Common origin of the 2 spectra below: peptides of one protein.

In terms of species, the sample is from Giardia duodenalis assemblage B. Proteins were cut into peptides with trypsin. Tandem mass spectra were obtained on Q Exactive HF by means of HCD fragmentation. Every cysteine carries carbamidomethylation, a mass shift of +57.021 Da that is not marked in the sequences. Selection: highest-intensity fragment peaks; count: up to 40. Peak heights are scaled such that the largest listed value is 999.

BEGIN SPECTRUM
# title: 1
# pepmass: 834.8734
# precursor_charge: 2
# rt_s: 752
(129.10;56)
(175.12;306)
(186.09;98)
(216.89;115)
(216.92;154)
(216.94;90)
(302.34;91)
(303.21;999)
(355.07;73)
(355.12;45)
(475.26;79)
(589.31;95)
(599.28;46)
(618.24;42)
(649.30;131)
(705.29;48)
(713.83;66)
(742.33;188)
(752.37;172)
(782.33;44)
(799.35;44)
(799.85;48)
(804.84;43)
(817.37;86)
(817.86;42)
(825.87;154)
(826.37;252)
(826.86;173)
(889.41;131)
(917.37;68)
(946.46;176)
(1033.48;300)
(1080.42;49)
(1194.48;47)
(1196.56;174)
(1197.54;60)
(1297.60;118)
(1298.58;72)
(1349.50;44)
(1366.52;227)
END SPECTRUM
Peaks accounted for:
175.12 y(1) +R
303.21 y(2) +K
475.26 y(4) +GD
589.31 y(5) +N
752.37 y(6) +Y
946.46 y(8) +GH
1033.48 y(9) +S
1196.56 y(10) +Y
1297.60 y(11) +T
649.30 y(11)(2+)
742.33 y(13)(2+) +GE
799.35 y(14)(2+) +N
186.09 b(2) +AN
917.37 b(9)
1194.48 b(11) +YN
1366.52 b(13) +GD
355.12 b(4)-NH3
1349.50 b(13)-NH3
825.87 precursor-H2O(2+)
826.37 precursor-NH3(2+)
Assignment: ANGETYSGHYNGDKR [99%]

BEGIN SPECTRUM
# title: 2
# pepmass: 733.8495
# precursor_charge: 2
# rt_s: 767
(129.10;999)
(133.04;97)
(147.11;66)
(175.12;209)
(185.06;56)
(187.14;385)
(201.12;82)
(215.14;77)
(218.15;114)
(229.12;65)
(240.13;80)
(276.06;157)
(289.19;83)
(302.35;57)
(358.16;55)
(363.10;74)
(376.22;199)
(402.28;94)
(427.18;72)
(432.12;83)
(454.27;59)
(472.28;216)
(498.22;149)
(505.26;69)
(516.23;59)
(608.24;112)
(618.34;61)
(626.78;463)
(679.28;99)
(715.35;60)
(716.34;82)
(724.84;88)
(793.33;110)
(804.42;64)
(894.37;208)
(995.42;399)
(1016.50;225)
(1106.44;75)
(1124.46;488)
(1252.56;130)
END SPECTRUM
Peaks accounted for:
175.12 y(1) +R
608.24 y(5)
679.28 y(6) +A
793.33 y(7) +N
894.37 y(8) +T
995.42 y(9) +T
498.22 y(9)(2+)
1124.46 y(10) +E
1252.56 y(11) +K
626.78 y(11)(2+)
215.14 b(2) +TL
472.28 b(4) +KE
454.27 b(4)-H2O
187.14 a(2)
724.84 precursor-H2O(2+)
133.04 Imm-C(cam)
Assignment: TLKETTNATCGDR [99%]

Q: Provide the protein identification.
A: Putative Phosphatidylinositol-4-phosphate 5-kinase (QR46_3973, A0A132NPW1).

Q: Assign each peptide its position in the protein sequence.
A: TLKETTNATCGDR (38-50), ANGETYSGHYNGDKR (352-366).

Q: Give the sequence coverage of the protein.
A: The peptides include 28 of the 571 residues of the protein (5%).